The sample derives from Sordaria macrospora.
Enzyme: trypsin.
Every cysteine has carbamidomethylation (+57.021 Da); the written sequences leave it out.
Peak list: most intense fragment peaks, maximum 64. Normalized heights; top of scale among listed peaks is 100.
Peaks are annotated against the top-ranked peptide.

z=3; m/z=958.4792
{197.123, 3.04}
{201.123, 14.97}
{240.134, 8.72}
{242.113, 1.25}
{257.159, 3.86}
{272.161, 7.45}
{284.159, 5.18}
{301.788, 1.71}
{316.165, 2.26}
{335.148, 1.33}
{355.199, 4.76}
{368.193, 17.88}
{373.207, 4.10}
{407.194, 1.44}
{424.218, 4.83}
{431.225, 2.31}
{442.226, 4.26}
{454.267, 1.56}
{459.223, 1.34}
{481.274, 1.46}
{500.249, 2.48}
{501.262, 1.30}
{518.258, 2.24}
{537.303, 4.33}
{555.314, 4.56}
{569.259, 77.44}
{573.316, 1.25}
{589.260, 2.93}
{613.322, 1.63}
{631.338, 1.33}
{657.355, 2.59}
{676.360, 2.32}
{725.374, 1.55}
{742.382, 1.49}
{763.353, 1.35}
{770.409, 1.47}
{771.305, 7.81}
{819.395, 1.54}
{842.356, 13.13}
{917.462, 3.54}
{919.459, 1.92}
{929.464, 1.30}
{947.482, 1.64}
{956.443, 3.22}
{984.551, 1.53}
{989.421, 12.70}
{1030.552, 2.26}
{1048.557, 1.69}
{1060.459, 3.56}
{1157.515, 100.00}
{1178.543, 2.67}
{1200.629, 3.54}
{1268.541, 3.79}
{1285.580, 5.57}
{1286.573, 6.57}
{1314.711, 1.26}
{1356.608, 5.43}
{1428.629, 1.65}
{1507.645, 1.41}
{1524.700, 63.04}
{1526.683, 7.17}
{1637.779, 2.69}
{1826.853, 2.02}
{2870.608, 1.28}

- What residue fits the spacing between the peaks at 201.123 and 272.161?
  Here the gap is 71.038, a match for alanine (A) with its residue mass of 71.037.

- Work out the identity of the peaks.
  y2 at 335.148, y4 at 569.259, y7 at 842.356, y8 at 989.421, y9 at 1060.459, y10 at 1157.515, y11 at 1285.580, y12 at 1356.608, y14 at 1524.700, y15 at 1637.779, y15^2 at 819.395, y26^3 at 929.464, b2 at 201.123, b3 at 272.161, b4 at 373.207, b6 at 573.316, b10 at 1048.557, y11-NH3 at 1268.541, b4-H2O at 355.199, b5-H2O at 442.226, b6-H2O at 555.314, b8-H2O at 770.409, b9-H2O at 917.462, b10-H2O at 1030.552, int PAA at 240.134, int PAF at 316.165, int PAAQ at 368.193, int PAFASD at 589.260, y11+i at 1286.573

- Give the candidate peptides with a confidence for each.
  SLATSLQSFLSTLPAAQPAFASDPHCR (confident, 99%)